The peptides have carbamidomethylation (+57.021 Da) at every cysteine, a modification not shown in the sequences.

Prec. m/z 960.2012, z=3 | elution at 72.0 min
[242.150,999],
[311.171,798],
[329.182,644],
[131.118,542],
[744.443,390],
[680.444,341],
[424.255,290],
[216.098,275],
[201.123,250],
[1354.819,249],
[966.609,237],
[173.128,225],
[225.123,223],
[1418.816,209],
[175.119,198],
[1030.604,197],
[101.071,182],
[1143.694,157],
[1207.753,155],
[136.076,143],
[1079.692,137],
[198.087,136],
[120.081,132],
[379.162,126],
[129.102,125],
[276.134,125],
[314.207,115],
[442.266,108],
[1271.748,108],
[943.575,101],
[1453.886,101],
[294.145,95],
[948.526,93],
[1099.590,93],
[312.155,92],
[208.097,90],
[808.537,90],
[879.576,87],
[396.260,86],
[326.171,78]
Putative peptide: LQSILQNSVSQYVFQLSAKPM[Oxidation]LLVR, probability 90%
Chemical formula: C130H216N34O37S
Calculated monoisotopic mass: 2877.5786 Da
Mass error: +1.1 ppm
Precursor neutral mass: 2877.582 Da
What each peak is: 101.07 imm(Q), 120.08 imm(F), 136.08 imm(Y), 173.13 internal SI-CO, 175.12 y1, 198.09 internal QS-H2O, 201.12 internal SI, 216.10 internal QS, 225.12 b2-NH3, 242.15 b2, 276.13 internal FQ, 311.17 b3-H2O, 312.16 b3-NH3, 314.21 internal SIL, 329.18 b3, 379.16 internal SQY, 424.26 b4-H2O, 442.27 b4, 680.44 y6-CH4SO, 744.44 y6, 808.54 y7-CH4SO, 879.58 y8-CH4SO, 943.58 y8, 948.53 y16^2, 966.61 y9-CH4SO, 1030.60 y9, 1079.69 y10-CH4SO, 1143.69 y10, 1207.75 y11-CH4SO, 1271.75 y11, 1354.82 y12-CH4SO, 1418.82 y12, 1453.89 y13-CH4SO

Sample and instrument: Organism of origin: Synechococcus elongatus PCC 7942 = FACHB-805. Conditions of this sample: strain: PCC 7942; material: isolated thylakoid membranes; genotype: wild type; medium: BG11; treatment: growth light (40 µmol photons m-2 s-1); time: 14 days. Digestion: trypsin. Source instrument: Q Exactive.